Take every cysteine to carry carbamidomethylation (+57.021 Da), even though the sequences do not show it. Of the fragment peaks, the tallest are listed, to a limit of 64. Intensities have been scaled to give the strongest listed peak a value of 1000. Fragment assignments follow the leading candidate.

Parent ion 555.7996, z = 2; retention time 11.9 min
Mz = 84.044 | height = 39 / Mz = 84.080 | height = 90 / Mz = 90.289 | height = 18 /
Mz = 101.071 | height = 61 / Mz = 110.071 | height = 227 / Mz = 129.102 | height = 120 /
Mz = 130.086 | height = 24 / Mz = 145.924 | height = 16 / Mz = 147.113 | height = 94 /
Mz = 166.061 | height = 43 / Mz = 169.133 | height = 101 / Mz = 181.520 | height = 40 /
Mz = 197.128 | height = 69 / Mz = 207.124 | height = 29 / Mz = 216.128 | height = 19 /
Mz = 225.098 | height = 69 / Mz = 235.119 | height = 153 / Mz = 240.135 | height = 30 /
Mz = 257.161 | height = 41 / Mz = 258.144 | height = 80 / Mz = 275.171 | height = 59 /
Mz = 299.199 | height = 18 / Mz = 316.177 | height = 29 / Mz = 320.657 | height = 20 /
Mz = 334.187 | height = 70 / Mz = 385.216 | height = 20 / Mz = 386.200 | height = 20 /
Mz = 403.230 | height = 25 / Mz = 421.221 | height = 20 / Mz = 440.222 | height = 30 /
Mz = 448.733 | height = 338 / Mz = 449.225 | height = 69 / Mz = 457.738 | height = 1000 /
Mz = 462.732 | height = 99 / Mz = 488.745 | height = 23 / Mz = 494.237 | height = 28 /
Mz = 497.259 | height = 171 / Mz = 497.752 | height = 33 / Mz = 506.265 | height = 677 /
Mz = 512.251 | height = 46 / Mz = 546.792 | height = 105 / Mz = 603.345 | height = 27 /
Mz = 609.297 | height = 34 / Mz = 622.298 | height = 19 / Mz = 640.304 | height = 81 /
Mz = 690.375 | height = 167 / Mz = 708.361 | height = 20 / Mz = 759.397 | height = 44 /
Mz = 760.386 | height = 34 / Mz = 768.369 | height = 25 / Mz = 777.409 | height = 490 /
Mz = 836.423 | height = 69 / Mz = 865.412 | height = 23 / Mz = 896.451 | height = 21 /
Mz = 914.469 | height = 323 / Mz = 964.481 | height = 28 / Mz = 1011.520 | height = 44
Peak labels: 147.113 is y1 +K, 275.171 is y2 +Q, 403.230 is y3 +Q, 603.345 is y5 +SL, 690.375 is y6 +S, 777.409 is y7 +S, 914.469 is y8 +H, 457.738 is y8++, 1011.520 is y9 +P, 506.265 is y9++, 197.128 is b2 +VP, 334.187 is b3 +H, 421.221 is b4 +S, 708.361 is b7 +SSL, 836.423 is b8 +Q, 964.481 is b9 +Q, 129.102 is y1-H2O, 130.086 is y1-NH3, 257.161 is y2-H2O, 258.144 is y2-NH3, 385.216 is y3-H2O, 386.200 is y3-NH3, 759.397 is y7-H2O, 760.386 is y7-NH3, 896.451 is y8-H2O, 448.733 is y8-H2O++, 449.225 is y8-NH3++, 497.259 is y9-H2O++, 497.752 is y9-NH3++, 316.177 is b3-H2O, 169.133 is a2, 546.792 is p-H2O++, 207.124 is internal-PH-CO, 225.098 is internal-HS, 235.119 is internal-PH, 609.297 is internal-PHSSSL, 84.044 is Imm-Q-NH3, 84.080 is Imm-K-NH3, 101.071 is Imm-Q, 110.071 is Imm-H
Best candidate: VPHSSSLQQK
ID confidence: 99%
Modified residues: none | Calculated mass: 1109.5829 Da | Matched intensity: 90% | Cleavages seen: 8 of 9 | Organism: Toxoplasma gondii | Neutral mass: 1109.585 Da

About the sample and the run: The sample derives from Toxoplasma gondii ME49. The sample: strain: ME49; extract: in-gel tryptic digest. The enzyme used for digestion was trypsin. For these measurements the instrument was Orbitrap Eclipse.